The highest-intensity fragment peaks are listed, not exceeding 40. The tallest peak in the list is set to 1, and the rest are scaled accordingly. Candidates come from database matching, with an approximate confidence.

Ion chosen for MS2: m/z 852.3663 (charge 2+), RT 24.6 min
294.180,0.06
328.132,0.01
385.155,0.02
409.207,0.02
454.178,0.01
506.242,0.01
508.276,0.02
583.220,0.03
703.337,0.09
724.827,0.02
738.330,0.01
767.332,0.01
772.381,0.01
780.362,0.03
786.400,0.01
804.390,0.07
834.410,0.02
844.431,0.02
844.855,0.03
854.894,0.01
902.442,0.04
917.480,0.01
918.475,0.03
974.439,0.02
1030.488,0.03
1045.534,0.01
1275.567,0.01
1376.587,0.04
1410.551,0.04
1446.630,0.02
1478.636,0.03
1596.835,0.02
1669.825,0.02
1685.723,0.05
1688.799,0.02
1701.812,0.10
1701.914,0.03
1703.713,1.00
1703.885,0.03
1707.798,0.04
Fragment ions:
1703.713	precursor
294.180	y2
902.442	y7
1410.551	b13
1376.587	y12
1030.488	y9
508.276	y4
409.207	y3
385.155	b4
328.132	b3
Best hit: C(pyrocam)LAGC(cam)EGAHEQVDFK - 0.40
Neutral mass: 1702.718 Da

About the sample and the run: Sample organism: Mus musculus. Conditions of this sample: material: bone marrow myeloma cells; treatment: immunoprecipitation with anti-YBX1 antibody; extract: YBX1 immunoprecipitate, in-gel trypsin digest. The peptides result from digestion with trypsin. Data were collected with CID fragmentation on Q Exactive HF.